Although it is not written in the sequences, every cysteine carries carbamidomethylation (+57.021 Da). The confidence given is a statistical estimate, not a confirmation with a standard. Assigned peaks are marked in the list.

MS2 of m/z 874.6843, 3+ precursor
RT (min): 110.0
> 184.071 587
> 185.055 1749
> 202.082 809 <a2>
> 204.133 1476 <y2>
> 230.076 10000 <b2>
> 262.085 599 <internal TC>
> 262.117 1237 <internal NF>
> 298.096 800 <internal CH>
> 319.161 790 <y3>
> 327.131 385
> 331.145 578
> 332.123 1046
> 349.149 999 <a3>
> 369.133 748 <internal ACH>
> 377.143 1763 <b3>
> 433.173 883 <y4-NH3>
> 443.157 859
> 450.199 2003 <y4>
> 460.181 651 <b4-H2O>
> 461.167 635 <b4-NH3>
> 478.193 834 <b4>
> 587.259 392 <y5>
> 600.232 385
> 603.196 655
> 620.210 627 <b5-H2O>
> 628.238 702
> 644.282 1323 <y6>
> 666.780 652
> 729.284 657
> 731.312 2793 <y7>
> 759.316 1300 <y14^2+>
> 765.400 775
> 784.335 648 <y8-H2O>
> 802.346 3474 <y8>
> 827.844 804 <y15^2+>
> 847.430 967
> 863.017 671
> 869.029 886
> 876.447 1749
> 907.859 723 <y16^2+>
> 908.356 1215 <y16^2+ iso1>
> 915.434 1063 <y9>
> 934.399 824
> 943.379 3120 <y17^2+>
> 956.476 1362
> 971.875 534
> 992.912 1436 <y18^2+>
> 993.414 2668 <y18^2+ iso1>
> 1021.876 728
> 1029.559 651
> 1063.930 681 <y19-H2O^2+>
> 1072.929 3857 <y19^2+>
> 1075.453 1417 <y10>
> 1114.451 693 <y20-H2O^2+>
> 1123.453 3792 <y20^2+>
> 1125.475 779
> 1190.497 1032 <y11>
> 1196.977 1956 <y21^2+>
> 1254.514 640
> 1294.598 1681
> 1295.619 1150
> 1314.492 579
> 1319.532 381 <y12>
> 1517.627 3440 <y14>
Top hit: N(deam)NFTCVACHPTEDCIASGHMDGK
Posterior probability: 0.60
Next best: NN(deam)FTCVACHPTEDCIASGHMDGK 0.35
The doubt is over which residue is modified.
From protein: WD repeat-containing protein 75 (WDR75, Q8IWA0); Precursor neutral mass: 2621.031 Da

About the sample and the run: Species: Homo sapiens. Peptides were generated by digestion with trypsin. The experiment used HCD for fragmentation.